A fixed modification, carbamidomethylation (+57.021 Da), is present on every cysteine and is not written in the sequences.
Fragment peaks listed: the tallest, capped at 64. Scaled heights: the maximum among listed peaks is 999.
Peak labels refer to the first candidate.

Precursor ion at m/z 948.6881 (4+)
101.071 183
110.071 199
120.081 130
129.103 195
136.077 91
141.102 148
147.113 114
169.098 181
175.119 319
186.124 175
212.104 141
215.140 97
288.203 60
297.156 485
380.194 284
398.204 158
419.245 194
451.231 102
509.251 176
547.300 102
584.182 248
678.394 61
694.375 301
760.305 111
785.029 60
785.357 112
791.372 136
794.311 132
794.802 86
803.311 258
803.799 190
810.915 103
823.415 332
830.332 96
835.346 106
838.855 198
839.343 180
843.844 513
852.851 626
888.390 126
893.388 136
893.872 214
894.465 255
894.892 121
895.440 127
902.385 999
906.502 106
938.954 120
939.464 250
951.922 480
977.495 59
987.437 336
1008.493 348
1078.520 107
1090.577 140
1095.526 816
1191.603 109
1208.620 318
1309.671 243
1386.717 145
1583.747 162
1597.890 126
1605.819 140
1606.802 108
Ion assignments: y1 (175.119); y2 (288.203); y3 (419.245); y4 (547.300); y5 (694.375); y6 (823.415); y7 (894.465); y8 (1008.493); y9 (1095.526); y10 (1208.620); y11 (1309.671); y14 (1605.819); y10-NH3 (1191.603); b7-H2O (830.332); int(PAQ) (297.156); int(PAQT) (398.204); imm(Q) (101.071); imm(H) (110.071); imm(F) (120.081)
Shortlist:
  VCNMEN[Deamidated]VDAMGVHTGDSVVVAPAQTLSNAEFQMLR, probability 30%
  VCN[Deamidated]MENVDAMGVHTGDSVVVAPAQTLSNAEFQMLR, probability 25%
  VCNMENVDAMGVHTGDSVVVAPAQ[Deamidated]TLSNAEFQMLR, probability 20%
  VCNMENVDAMGVHTGDSVVVAPAQTLSNAEFQMLR via the M+1 peak, probability 10%
Organism: Homo sapiens

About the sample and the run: This one is from Homo sapiens. Fragmentation was done with HCD.